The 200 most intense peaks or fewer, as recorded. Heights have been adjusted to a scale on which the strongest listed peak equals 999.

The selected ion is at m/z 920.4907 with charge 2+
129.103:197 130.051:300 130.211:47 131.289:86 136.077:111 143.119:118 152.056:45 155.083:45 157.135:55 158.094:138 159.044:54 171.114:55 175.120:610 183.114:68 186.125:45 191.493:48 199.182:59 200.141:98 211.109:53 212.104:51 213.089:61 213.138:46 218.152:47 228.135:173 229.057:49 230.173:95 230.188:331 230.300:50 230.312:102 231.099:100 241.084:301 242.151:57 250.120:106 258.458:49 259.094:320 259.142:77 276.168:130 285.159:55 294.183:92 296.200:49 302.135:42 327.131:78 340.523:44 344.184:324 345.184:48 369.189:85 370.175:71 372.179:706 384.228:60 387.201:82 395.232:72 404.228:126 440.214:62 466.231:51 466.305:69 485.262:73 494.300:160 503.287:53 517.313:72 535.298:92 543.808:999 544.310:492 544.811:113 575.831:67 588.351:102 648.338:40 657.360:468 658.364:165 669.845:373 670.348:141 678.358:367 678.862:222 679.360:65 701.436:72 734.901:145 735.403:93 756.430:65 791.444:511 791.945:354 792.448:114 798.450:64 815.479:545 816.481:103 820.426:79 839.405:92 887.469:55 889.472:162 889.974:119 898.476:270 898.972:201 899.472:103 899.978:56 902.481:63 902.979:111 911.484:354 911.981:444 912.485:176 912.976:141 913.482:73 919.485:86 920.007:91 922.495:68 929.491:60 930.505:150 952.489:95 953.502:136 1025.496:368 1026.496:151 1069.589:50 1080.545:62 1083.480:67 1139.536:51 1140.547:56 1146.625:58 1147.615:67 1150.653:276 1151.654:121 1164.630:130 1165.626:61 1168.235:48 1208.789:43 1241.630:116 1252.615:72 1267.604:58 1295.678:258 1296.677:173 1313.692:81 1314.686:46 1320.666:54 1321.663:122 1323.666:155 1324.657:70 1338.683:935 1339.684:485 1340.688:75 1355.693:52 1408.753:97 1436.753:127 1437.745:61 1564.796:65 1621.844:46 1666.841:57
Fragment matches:
mz,ion
175.120,y1
276.168,y2
404.228,y3
517.313,y4
588.351,y5
701.436,y6
815.479,y7
930.505,y8
543.808,y9++
678.358,y12++
734.901,y13++
791.444,y14++
130.051,b1
259.094,b2
372.179,b3
485.262,b4
1025.496,b9
1139.536,b10
1252.615,b11
1323.666,b12
1436.753,b13
1564.796,b14
158.094,y1-NH3
259.142,y2-NH3
387.201,y3-NH3
798.450,y7-NH3
1069.589,y9-NH3
535.298,y9-NH3++
1241.630,y11-NH3
1338.683,y12-NH3
669.845,y12-NH3++
241.084,b2-H2O
231.099,a2
344.184,a3
1408.753,a13
911.484,p-H2O++
911.981,p-NH3++
155.083,int(PG)
200.141,int(NL-CO)
228.135,int(NL)
242.151,int(IQ)
345.184,a3 iso1
544.310,y9++ iso1
544.811,y9++ iso2
670.348,y12-NH3++ iso1
678.862,y12++ iso1
679.360,y12++ iso2
735.403,y13++ iso1
791.945,y14++ iso1
792.448,y14++ iso2
816.481,y7 iso1
912.485,p-NH3++ iso1
1026.496,b9 iso1
1140.547,b10 iso1
1339.684,y12-NH3 iso1
1340.688,y12-NH3 iso2
1437.745,b13 iso1
Peptide: [+27.9949]-TELLPGDRDNLAIQTR (confidence 0.85); or T[+27.9949]ELLPGDRDNLAIQTR (confidence 0.05)
Modifications: formylation on the N-terminus; Elemental formula: C77H130N24O28; Theoretical neutral mass: 1838.9486 Da; Bonds covered: 13 of 15; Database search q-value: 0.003; Taxon: Homo sapiens; Order not shown by the fragments: P5-D7

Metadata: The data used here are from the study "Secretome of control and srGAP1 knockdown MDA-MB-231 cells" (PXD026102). The sample analysed here came from Homo sapiens. Sample conditions: strain: MDA-MB-231; material: conditioned medium (secretome); health: breast cancer; time: 48 h conditioning. Enzymatic digestion was performed using trypsin. Instrument | Q Exactive HF.